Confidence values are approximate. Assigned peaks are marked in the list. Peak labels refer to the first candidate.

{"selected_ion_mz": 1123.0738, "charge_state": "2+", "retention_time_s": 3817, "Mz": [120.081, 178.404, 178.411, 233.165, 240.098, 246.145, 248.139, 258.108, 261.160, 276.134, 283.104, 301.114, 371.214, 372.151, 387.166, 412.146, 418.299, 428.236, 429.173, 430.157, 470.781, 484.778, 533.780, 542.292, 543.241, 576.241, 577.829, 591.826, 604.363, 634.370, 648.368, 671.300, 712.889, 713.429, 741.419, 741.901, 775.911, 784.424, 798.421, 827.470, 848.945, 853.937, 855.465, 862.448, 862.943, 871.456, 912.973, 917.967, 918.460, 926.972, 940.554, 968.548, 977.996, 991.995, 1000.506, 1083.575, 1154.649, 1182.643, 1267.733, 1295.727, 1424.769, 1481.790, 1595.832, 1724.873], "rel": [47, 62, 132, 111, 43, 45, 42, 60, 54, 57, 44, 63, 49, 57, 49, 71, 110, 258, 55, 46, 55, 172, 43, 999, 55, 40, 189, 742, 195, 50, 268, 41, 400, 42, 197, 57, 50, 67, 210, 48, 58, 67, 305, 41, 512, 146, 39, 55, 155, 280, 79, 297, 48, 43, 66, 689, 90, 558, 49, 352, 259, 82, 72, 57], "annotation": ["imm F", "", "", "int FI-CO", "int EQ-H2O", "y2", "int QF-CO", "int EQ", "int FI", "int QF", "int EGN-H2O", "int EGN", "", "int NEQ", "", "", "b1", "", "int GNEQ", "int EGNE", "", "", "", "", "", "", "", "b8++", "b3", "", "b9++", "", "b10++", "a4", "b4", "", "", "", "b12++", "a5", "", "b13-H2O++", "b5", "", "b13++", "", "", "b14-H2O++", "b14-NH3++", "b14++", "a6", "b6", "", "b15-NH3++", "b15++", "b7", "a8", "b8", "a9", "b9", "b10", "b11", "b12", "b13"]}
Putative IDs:
  [+304.2071]-LGEHNIDVLEGNEQFIN, very high, 99%
Modified residues: a TMTpro tag on the N-terminus; Elemental formula: C92[13C]7H154N24[15N]2O33; Calculated mass: 2244.1347 Da; Mass error: -0.7 ppm; Intensity explained: 72%; Bond coverage: 14 of 16; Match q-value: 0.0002; Organism: Sus scrofa; Precursor neutral mass: 2244.133 Da; Cleavage: one end was not made by the enzyme; Residues whose order the peaks leave open: G2-E3, I16-N17

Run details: Taxon: Homo sapiens. Conditions of this sample: strain: HCT116; material: cell lysate; extract: soluble fraction after 48-58 °C heat gradient; multiplexed treatments: water control, O-acetyl-ADP-ribose, ADP-ribose, nicotinamide, NAD, AMP (1 mM each). Enzyme: trypsin. Instrument: Orbitrap Fusion Lumos (fragmentation by HCD).